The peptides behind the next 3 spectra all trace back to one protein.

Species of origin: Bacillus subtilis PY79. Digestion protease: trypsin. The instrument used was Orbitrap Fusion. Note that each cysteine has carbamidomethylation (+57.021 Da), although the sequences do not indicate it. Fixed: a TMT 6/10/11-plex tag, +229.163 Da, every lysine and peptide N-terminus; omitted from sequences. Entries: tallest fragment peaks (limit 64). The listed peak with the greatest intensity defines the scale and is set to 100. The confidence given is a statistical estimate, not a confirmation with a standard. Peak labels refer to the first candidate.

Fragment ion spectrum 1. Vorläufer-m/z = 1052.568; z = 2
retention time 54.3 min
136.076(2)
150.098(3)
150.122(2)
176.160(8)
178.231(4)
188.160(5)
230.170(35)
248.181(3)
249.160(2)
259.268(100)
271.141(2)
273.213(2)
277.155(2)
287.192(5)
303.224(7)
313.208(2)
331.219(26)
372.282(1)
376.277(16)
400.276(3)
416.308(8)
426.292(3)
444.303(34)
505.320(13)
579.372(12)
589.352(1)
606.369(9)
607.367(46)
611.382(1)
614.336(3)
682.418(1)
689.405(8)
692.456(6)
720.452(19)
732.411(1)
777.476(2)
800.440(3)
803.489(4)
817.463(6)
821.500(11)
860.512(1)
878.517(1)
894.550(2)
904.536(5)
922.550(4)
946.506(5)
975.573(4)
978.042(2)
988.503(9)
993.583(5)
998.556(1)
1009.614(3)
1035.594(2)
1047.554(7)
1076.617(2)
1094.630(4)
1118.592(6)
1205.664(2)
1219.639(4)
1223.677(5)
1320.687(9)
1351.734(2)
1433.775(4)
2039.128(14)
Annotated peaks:
376.277 y1+
505.320 y2+
606.369 y3+
331.219 b1+
444.303 b2+
607.367 b3+
720.452 b4+
821.500 b5+
922.550 b6+
993.583 b7+
1094.630 b8+
1223.677 b9+
1351.734 b10+
689.405 y4-CH4SO+
817.463 y5-CH4SO+
946.506 y6-CH4SO+
1047.554 y7-CH4SO+
1118.592 y8-CH4SO+
1219.639 y9-CH4SO+
1320.687 y10-CH4SO+
1433.775 y11-CH4SO+
426.292 b2-H2O+
589.352 b3-H2O+
803.489 b5-H2O+
904.536 b6-H2O+
975.573 b7-H2O+
1076.617 b8-H2O+
1205.664 b9-H2O+
303.224 a1+
416.308 a2+
579.372 a3+
692.456 a4+
894.550 a6+
249.160 internal-LY-CO
277.155 internal-LY
136.076 Imm-Y
230.170 whole tag
Candidate: TLYITTATEQM(ox)TEK 99%

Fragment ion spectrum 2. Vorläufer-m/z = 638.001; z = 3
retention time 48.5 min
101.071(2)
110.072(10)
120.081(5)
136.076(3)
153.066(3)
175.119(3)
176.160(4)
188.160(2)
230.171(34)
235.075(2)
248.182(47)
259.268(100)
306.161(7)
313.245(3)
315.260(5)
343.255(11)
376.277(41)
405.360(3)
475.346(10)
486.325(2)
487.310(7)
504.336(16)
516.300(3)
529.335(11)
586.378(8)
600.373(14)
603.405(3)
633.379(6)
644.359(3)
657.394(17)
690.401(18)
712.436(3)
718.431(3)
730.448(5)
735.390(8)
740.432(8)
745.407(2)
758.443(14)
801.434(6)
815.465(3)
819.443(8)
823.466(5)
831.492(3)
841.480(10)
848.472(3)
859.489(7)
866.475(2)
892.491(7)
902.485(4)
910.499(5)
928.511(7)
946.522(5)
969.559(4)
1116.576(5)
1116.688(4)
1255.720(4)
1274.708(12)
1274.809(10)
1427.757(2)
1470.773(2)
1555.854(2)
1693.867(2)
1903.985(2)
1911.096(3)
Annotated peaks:
376.277 y1+
504.336 y2+
633.379 y3+
690.401 y4+
819.443 y5+
343.255 b1+
529.335 b2+
600.373 b3+
657.394 b4+
758.443 b5+
859.489 b6+
946.522 b7+
486.325 y2-H2O+
487.310 y2-NH3+
801.434 y5-H2O+
902.485 y6-CH4SO+
740.432 b5-H2O+
841.480 b6-H2O+
928.511 b7-H2O+
315.260 a1+
730.448 a5+
831.492 a6+
101.071 Imm-Q
230.171 whole tag
Candidate: LWAGTTSM(ox)EGEQK 99%

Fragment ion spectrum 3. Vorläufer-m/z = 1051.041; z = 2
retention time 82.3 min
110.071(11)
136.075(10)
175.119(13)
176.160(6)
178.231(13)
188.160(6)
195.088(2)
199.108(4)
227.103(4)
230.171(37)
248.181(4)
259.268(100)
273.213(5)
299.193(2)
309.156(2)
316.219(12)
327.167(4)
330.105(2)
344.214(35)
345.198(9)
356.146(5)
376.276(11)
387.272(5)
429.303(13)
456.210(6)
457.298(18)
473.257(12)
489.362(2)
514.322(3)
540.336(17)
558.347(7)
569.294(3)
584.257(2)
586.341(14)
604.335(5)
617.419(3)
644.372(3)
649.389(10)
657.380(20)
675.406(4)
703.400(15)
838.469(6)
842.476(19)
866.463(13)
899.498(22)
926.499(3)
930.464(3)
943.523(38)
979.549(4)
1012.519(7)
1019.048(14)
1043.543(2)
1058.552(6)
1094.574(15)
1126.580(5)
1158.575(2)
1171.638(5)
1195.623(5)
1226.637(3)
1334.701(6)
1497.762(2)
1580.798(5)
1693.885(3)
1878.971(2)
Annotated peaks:
175.119 y1+
387.272 y3+
644.372 y5+
842.476 y7+
943.523 y8+
1058.552 y9+
1171.638 y10+
1334.701 y11+
1497.762 y12+
344.214 b1+
457.298 b2+
604.335 b3+
930.464 b5+
1043.543 b6+
1158.575 b7+
926.499 y8-NH3+
1580.798 y13-CH4SO+
1693.885 y14-CH4SO+
540.336 b3-CH4SO+
703.400 b4-CH4SO+
866.463 b5-CH4SO+
979.549 b6-CH4SO+
1094.574 b7-CH4SO+
1195.623 b8-CH4SO+
316.219 a1+
429.303 a2+
1019.048 parent-CH4SO++
309.156 internal-PTQ-H2O
327.167 internal-PTQ
456.210 internal-PTQE
569.294 internal-PTQEI
136.075 Imm-Y
230.171 whole tag
Candidate: NLM(ox)YYIDTPTQEIVR 99%

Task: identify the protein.
Putative sugar lactone lactonase YvrE (yvrE, O34940).

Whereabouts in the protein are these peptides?
LWAGTTSMEGEQK (110-122), NLMYYIDTPTQEIVR (155-169), TLYITTATEQMTEK (249-262).

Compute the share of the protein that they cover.
Covered: 42 of 292 residues = 14%.